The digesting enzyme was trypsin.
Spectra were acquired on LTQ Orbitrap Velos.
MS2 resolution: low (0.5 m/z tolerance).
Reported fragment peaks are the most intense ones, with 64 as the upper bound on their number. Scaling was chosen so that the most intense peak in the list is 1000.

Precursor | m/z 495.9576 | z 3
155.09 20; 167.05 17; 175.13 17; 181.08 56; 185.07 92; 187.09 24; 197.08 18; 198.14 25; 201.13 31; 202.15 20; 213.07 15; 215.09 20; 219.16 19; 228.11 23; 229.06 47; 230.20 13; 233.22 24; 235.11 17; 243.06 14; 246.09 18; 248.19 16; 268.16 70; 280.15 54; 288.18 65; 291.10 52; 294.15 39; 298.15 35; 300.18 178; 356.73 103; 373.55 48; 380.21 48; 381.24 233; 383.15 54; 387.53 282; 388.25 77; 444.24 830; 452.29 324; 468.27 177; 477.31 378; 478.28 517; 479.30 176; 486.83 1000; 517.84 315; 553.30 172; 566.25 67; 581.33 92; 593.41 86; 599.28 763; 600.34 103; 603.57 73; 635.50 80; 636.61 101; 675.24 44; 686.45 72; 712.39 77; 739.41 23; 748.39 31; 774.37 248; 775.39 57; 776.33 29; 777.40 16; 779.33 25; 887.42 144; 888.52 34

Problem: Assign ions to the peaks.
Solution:
y1+	181.08
y2+	280.15
y3+	381.24
y4+	452.29
y5+	599.28
y5++	300.18
y6+	712.39
y6++	356.73
b6+	675.24
b7+	774.37
b7++	387.53
b8+	887.42
b8++	444.24
b9++	517.84
b10++	553.30
y5-H2O+	581.33
y5+ isotope	600.34
b7+ isotope	775.39
b8+ isotope	888.52

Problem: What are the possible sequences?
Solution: TQR[+6.0201]PADVIFATVR[+6.0201] (confidence 0.99)